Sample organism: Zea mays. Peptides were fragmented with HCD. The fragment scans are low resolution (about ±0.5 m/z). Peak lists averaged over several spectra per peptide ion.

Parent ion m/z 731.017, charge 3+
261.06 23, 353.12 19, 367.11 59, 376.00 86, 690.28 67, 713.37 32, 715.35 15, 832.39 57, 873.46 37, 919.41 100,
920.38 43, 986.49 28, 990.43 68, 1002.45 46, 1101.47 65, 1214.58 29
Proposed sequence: M[+15.9949]VELPM[+15.9949]VLQQATQEAEDAR [0.90]
PTMs: oxidation on M1 and oxidation on M6
Formula: C90H151N25O34S2
Bond coverage: 6 of 18
Matched peaks: b6(2+) 367.11; b3 376.00; y6 690.28; b6-H2O 715.35; b7 832.39; y8 919.41; y8 isotope 920.38; y9 990.43; y10-NH3 1101.47